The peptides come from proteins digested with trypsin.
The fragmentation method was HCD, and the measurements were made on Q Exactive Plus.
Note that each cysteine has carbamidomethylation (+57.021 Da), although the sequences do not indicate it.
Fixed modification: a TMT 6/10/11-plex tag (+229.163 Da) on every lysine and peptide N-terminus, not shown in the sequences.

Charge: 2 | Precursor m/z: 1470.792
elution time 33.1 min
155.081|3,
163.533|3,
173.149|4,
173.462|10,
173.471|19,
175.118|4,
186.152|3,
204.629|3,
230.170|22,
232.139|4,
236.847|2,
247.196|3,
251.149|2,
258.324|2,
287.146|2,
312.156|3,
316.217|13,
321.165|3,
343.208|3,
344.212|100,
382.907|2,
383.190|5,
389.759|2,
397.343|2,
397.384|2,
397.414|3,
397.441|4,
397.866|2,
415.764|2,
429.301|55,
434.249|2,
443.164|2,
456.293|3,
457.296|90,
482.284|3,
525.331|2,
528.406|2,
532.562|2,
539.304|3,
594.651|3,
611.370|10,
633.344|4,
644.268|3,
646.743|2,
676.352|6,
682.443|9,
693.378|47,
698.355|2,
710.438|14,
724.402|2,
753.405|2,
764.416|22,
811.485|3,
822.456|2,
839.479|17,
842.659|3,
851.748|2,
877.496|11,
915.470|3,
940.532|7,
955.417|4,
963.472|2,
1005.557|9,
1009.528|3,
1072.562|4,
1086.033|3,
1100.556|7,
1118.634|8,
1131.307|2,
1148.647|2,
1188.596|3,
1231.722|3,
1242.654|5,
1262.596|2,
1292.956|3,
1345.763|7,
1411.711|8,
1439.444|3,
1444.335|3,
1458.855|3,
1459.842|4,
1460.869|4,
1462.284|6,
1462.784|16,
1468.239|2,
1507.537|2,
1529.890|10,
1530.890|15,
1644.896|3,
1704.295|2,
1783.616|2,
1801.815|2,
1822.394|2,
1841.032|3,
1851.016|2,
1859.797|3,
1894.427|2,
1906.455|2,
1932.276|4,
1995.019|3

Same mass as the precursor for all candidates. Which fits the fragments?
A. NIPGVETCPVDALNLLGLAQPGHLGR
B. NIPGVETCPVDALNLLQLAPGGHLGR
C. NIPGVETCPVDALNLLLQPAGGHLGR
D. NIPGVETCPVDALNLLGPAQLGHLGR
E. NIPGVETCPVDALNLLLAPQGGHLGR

Which one? B, NIPGVETCPVDALNLLQLAPGGHLGR. Match counts for b and y ions: 22 for A, 24 for B, 22 for C, 21 for D and 21 for E.

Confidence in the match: 99%
Matched peaks:
- PG internal, 155.081
- y1, 175.118
- cleaved tag, 230.170
- y2, 232.139
- HL internal, 251.149
- PVD internal, 312.156
- a1, 316.217
- b1, 344.212
- PGVE internal, 383.190
- a2, 429.301
- b2, 457.296
- y4, 482.284
- y5, 539.304
- b4, 611.370
- PGVETC internal, 644.268
- y7-NH3, 676.352
- a5, 682.443
- y7, 693.378
- b5, 710.438
- y8, 764.416
- a6, 811.485
- b6-NH3, 822.456
- b6, 839.479
- y9, 877.496
- b7, 940.532
- y10, 1005.557
- a8, 1072.562
- b8, 1100.556
- y11, 1118.634
- y12, 1231.722
- y24++, 1242.654
- y13, 1345.763
- b11, 1411.711
- y14, 1458.855
- precursor-NH3++, 1462.284
- precursor-NH3++ M+1, 1462.784
- y15, 1529.890
- y15 M+1, 1530.890
- y16, 1644.896
- y18, 1841.032